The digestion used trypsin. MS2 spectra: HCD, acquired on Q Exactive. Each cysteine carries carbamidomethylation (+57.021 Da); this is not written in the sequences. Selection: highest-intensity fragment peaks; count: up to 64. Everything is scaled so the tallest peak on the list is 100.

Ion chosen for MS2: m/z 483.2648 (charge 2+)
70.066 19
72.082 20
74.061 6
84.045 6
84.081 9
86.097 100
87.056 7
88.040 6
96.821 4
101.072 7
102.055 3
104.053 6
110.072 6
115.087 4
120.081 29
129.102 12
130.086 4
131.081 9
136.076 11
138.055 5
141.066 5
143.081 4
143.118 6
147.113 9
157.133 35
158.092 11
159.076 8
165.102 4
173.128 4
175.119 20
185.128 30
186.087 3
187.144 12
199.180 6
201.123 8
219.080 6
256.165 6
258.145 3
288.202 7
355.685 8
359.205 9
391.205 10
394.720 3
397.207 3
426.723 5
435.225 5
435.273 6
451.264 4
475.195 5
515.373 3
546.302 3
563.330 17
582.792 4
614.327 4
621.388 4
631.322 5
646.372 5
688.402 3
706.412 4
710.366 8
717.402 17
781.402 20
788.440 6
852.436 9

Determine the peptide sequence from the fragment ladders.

The precursor ion (m/z 483.2648, charge 2+) has a neutral mass of 964.515 Da.

The y ions, taken from the C-terminus, build up from water plus a proton (19.018):
y1 175.119: +156.101 = R
y2 288.202: +113.083 = L/I
y3 435.273: +147.071 = F
y4 563.330: +128.057 = Q
y5 710.366: +147.036 = M(+15.99)
y6 781.402: +71.036 = A
y7 852.436: +71.034 = A
What is left from the last y ion to MH+: 113.09 = L/I

The b series goes from the N-terminus, and its starting value is a proton (1.007):
b2 185.128: +184.121 = a gap, perhaps A + L/I
b3 256.165: +71.037 = A

This spectrum was matched to LAAM(ox)QFIR, which has a computed mass of 964.516 Da. Caveat: nothing in these steps tells L from I.

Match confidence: 0.99
Peaks accounted for: 86.097 is immonium L/I, 157.133 is a2, 185.128 is b2, 120.081 is immonium F, 175.119 is y1, 781.402 is y6, 717.402 is y6-CH4SO, 563.330 is y4, 158.092 is y1-NH3, 391.205 is y6++, 852.436 is y7, 359.205 is y6-CH4SO++, 710.366 is y5, 355.685 is y5++, 288.202 is y2, 101.072 is immonium Q, 84.045 is immonium Q-NH3, 104.053 is immonium M, 256.165 is b3, 435.273 is y3, 219.080 is int(AM(ox)), 788.440 is y7-CH4SO, 426.723 is y7++, 451.264 is precursor-CH4SO++, 614.327 is b6-CH4SO, 143.081 is int(AA), 115.087 is int(AA-CO), 546.302 is y4-NH3